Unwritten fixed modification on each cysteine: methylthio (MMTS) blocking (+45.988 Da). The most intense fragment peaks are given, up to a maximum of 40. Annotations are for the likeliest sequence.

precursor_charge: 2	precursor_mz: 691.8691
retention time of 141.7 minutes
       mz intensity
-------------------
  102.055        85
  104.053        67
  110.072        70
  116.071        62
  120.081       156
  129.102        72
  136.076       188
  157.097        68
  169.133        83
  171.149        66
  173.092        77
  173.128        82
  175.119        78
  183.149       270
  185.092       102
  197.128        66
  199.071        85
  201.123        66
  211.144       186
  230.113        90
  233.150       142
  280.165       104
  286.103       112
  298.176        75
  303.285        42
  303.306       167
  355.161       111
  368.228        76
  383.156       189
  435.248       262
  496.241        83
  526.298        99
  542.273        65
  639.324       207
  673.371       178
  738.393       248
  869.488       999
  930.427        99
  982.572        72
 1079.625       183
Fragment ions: y8 = 869.488 | internal PL-28 = 183.149 | y8^2+ = 435.248 | internal PVFTGH = 639.324 | b4-18 = 383.156 | internal PL = 211.144 | y10 = 1079.625 | y6 = 673.371 | immonium F = 120.081 | b3-18 = 286.103 | internal SPL-18 = 280.165 | internal SP = 185.092 | y5 = 526.298 | a1 = 102.055 | b2-18 = 199.071 | b5-18 = 496.241 | internal PV-28 = 169.133 | y3 = 368.228 | internal SPL = 298.176 | y9 = 982.572 | immonium H = 110.072 | internal SP-28 = 157.097 | internal PV = 197.128
Top candidate: ESSPLPVFTGHVL (confidence 99%)
Theoretical neutral mass: 1381.7242 Da | Precursor error: -0.4 ppm | Bonds covered: 6 of 12 | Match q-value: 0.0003 | Source protein: Polynucleotide 5'-hydroxyl-kinase NOL9 (Nol9, Q3TZX8) | Residues: 501-513

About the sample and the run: Biological source: Mus musculus. Anti-FLAG M2 co-immunoprecipitation from nuclear extracts of Tbl1x-3xFlag trophoblast stem cells; on-bead trypsin/LysC digestion; nano RSLC coupled to Orbitrap Fusion Lumos or Q Exactive HF. Sample conditions: strain: TSGFP trophoblast stem cell line; material: trophoblast stem cells; genotype: Tbl1x-3xFlag overexpression; treatment: PD0325901; dose: 3 µM; extract: anti-FLAG co-immunoprecipitation of nuclear extract, on-bead digest; method: Q Exactive HF. Protein digestion was performed with trypsin. MS2 fragmentation method: HCD.